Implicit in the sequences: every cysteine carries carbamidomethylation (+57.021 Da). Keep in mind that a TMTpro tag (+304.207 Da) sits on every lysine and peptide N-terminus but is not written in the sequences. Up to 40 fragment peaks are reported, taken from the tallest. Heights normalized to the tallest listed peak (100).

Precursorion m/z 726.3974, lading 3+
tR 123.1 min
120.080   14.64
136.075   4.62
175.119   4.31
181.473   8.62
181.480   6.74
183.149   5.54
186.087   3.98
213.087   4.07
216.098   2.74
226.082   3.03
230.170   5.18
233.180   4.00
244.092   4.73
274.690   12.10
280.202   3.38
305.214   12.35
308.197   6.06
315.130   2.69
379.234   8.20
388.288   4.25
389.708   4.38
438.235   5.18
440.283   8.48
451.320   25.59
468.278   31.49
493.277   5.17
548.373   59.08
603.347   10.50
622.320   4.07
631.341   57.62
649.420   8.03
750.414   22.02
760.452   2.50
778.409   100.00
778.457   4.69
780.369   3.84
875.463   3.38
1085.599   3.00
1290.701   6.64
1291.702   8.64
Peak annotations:
ion	m/z
y1	451.320
y2	548.373
y2^2+	274.690
y3	649.420
y4	778.457
b1	468.278
b2	631.341
b3	778.409
b4	875.463
b6	1085.599
y4-H2O	760.452
a1	440.283
a3	750.414
int(AN)	186.087
int(NE-CO)	216.098
int(NE-H2O)	226.082
int(NE)	244.092
int(PPI)	308.197
int(ANE)	315.130
int(PPIA)	379.234
int(PPIAN)	493.277
int(PPIANE)	622.320
imm. F	120.080
imm. Y	136.075
tag ion	305.214
Putative peptide: YYFPPIANEETPK
Probability correct: 0.99
Modifications: only the fixed ones
Elemental formula: C91[13C]14H155N17[15N]4O28
Monoisotopic mass: 2176.1702 Da
Mass error: +0.1 ppm
Intensity explained: 83%
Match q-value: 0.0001
Protein match: MAP7 domain-containing protein 2 (Map7d2, A2AG50)
Species: Mus musculus
Precursor neutral mass: 2176.170 Da
Residues the ladder does not order: P5-I6, A7-E9

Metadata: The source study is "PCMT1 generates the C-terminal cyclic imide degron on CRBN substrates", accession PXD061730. Species listed for the study: Homo sapiens and Mus musculus. Sample details: run type: fraction series; material: hippocampus; tmt channels: wild type and Crbn knockout mice (4 each); fraction: 14. Proteins were proteolysed with trypsin. These are HCD spectra acquired on Orbitrap Eclipse.